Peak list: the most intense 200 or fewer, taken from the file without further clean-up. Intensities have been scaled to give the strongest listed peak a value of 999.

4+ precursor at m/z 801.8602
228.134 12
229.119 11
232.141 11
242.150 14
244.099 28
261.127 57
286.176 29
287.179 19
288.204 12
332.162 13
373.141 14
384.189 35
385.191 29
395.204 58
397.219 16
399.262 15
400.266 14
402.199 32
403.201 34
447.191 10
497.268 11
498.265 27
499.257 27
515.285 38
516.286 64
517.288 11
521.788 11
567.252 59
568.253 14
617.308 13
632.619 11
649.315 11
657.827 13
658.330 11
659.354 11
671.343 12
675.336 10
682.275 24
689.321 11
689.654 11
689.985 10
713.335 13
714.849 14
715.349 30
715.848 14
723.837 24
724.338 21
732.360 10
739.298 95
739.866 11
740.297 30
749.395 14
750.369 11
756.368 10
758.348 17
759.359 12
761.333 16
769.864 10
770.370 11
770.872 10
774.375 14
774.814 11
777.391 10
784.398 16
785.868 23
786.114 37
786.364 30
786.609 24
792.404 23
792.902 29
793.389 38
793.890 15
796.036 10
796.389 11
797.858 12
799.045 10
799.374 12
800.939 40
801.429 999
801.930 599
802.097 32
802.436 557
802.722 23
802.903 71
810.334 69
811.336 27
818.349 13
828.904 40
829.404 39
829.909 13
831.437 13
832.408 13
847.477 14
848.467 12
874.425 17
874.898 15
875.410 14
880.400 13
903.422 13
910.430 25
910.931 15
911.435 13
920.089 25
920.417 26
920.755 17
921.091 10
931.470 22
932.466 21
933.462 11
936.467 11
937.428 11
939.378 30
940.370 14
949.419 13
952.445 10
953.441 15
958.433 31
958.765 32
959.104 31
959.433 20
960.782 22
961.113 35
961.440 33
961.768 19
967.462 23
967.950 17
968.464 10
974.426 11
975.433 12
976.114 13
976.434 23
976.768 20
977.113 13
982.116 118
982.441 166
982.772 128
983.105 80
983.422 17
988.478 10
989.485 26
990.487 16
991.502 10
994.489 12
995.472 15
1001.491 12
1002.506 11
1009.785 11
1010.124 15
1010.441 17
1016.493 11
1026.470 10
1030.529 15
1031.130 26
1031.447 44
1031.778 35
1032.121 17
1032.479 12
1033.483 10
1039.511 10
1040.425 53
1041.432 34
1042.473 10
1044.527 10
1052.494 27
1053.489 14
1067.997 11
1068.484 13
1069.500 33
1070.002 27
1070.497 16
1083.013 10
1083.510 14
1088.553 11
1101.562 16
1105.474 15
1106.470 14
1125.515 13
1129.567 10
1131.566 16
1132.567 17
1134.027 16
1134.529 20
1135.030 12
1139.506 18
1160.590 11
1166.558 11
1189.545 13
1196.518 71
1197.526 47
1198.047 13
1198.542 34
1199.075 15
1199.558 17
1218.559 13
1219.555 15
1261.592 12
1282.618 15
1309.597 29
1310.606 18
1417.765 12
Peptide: LM[Oxidation]ADTM[Oxidation]DKEGFNYPLHLGVTEAGDGDYGR
Match probability: 99%
Other possibilities: none
Mods: oxidation on M2 and oxidation on M6 | Elemental formula: C137H206N36O49S2 | Error: -1.8 ppm | Matched intensity: 31% | Cleavages seen: 21 of 28 | Order taken from the database: T5-K8, G10-F11, P14-L15, G25-D26, G28-R29
Peaks accounted for:
m/z 232.141: y2 +GR
m/z 395.204: y3 +Y
m/z 567.252: y5 +GD
m/z 682.275: y6 +D
m/z 739.298: y7 +G
m/z 810.334: y8 +A
m/z 939.378: y9 +E
m/z 1040.425: y10 +T
m/z 1139.506: y11 +V
m/z 1196.518: y12 +G
m/z 1309.597: y13 +L
m/z 723.837: y14++ +H
m/z 828.904: y16++ +PL
m/z 910.430: y17++ +Y
m/z 967.462: y18++ +N
m/z 1069.500: y20++ +GF
m/z 713.335: y20+++
m/z 1134.027: y21++ +E
m/z 920.089: y25+++
m/z 958.433: y26+++ +D
m/z 982.116: y27+++ +A
m/z 1031.130: y28+++ +M[Oxidation]
m/z 261.127: b2 +LM[Oxidation]
m/z 332.162: b3 +A
m/z 447.191: b4 +D
m/z 774.814: b13++
m/z 632.619: b16+++ +PLH
m/z 689.321: b18+++ +LG
m/z 1083.013: b19++ +V
m/z 1198.047: b21++ +TE
m/z 799.045: b21+++
m/z 937.428: b26+++
m/z 1032.479: y19-NH3++
m/z 1125.515: y21-NH3++
m/z 1189.545: b21-NH3++
m/z 568.253: y5 isotope
m/z 689.654: b18+++ isotope
m/z 689.985: b18+++ 2nd isotope
m/z 724.338: y14++ isotope
m/z 740.297: y7 isotope
m/z 799.374: b21+++ isotope
m/z 811.336: y8 isotope
m/z 829.404: y16++ isotope
m/z 829.909: y16++ 2nd isotope
m/z 910.931: y17++ isotope
m/z 911.435: y17++ 2nd isotope
m/z 920.417: y25+++ isotope
m/z 920.755: y25+++ 2nd isotope
m/z 921.091: y25+++ 3rd isotope
m/z 958.765: y26+++ isotope
m/z 959.104: y26+++ 2nd isotope
m/z 959.433: y26+++ 3rd isotope
m/z 982.441: y27+++ isotope
m/z 982.772: y27+++ 2nd isotope
m/z 983.105: y27+++ 3rd isotope
m/z 1041.432: y10 isotope
m/z 1070.002: y20++ isotope
m/z 1070.497: y20++ 2nd isotope
m/z 1083.510: b19++ isotope
m/z 1134.529: y21++ isotope
m/z 1135.030: y21++ 2nd isotope
m/z 1197.526: y12 isotope
m/z 1198.542: b21++ isotope
m/z 1310.606: y13 isotope

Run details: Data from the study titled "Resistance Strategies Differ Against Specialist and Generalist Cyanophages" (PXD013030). The sample: organism: Synechococcus; treatment: cyanophage infection. The proteins were cleaved with trypsin. Fragmentation: HCD; instrument: Q Exactive.